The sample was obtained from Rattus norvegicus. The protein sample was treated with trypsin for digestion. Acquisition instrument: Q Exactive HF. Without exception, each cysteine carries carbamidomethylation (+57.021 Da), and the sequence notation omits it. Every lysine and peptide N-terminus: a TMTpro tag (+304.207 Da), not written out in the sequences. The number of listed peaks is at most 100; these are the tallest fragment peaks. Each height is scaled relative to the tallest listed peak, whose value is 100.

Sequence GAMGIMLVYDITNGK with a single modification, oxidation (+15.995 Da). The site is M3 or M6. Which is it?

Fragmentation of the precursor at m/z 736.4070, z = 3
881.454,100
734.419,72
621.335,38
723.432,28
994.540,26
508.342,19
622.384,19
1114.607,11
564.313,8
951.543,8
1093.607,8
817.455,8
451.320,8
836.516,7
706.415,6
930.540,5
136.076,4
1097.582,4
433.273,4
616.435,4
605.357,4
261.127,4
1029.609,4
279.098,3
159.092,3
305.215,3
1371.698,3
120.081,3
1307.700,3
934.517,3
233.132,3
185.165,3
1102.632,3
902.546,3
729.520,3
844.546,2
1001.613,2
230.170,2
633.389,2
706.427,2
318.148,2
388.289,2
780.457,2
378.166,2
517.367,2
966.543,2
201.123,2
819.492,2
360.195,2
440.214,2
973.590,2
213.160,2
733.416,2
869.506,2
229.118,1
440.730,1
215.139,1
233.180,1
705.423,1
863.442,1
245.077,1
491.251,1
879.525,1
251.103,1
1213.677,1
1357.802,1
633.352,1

The site that agrees with b3 at 564.313, b4 at 621.335 and b5 at 734.419 is M6 and not M3. The location is M6: GAMGIM[Oxidation]LVYDITNGK.

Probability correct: 0.99
Annotation:
136.076,immonium Y
185.165,int(LV-CO)
201.123,int(DI-CO)
213.160,int(LV)
215.139,int(IT)
229.118,int(DI)
233.132,int(IM[Oxidation]-CO)
251.103,int(YD-CO)
261.127,int(IM[Oxidation])
279.098,int(YD)
305.215,cleaved tag
318.148,int(GIM[Oxidation])
360.195,int(M[Oxidation]LV)
378.166,int(VYD)
433.273,b2
451.320,y1
491.251,int(LVYD)
508.342,y2
564.313,b3
605.357,y3-NH3
621.335,b4
622.384,y3
705.423,y4-H2O
706.427,a5
723.432,y4
734.419,b5
817.455,b6-CH4SO
819.492,y5-NH3
836.516,y5
863.442,b6-H2O
881.454,b6
930.540,b7-CH4SO
934.517,y6-NH3
951.543,y6
966.543,a7
994.540,b7
1029.609,b8-CH4SO
1093.607,b8
1097.582,y7-NH3
1114.607,y7
1213.677,y8
1307.700,b10-CH4SO
1371.698,b10